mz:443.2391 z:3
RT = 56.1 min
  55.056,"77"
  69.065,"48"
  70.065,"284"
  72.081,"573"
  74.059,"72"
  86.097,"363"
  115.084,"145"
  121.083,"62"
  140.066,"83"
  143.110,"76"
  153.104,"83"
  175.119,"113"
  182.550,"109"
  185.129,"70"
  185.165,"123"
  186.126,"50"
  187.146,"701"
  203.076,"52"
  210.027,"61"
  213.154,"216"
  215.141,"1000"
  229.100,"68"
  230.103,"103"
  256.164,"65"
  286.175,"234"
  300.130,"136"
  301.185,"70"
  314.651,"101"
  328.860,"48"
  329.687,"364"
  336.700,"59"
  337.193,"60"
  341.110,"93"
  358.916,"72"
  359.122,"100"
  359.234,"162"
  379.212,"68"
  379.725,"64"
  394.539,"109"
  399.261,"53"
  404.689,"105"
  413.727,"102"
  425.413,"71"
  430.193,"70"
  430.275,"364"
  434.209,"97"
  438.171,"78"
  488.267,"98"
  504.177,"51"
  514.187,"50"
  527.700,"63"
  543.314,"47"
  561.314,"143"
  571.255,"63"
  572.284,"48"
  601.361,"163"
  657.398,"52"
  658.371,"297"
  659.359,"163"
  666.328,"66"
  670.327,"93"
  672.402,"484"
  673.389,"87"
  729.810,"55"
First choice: IVEDNVPMAIAR
Conf.: 0.90
Modified residues: none | Formula: C57H98N16O18S | Calculated mass: 1326.6966 Da | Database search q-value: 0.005 | Protein: Uncharacterized protein (HFX_1950, I3R5Y6) | Species: Haloferax mediterranei | Observed mass: 1326.695 Da | Order not fixed by the main ion series: I1-V6, I10-A11
Assigned peaks:
V immonium: 72.081
y6++: 329.687
y4: 430.275
L/I immonium: 86.097
y6: 658.371
P immonium: 70.065
y3: 359.234
y5: 561.314
a2: 185.165
y1: 175.119
b6: 670.327
int. AIA: 256.164
Likely interfering peptide: TIALELAR/2 at m/z 443.77, with b3 286.175, b4 399.261, y5 601.361, y6 672.402

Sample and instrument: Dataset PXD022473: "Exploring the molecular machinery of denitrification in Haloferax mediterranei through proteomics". The biological material was derived from Haloferax mediterranei ATCC 33500. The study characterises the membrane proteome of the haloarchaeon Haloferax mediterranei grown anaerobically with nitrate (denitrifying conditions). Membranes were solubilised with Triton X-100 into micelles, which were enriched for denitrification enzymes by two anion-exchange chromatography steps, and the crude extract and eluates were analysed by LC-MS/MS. Sample conditions: strain: R-4 (ATCC 33500); material: membrane fraction (detergent micelles); genotype: wild type; treatment: anaerobic with 50 mM nitrate (denitrifying); time: 6 days anaerobic incubation; medium: 20% salt water with 0.5% yeast extract; extract: Triton X-100 solubilised membrane proteins; method: reversed-phase peptide LC, positive ESI QTOF, Auto MS/MS. Digestion was done with trypsin. Fragmentation used: CID.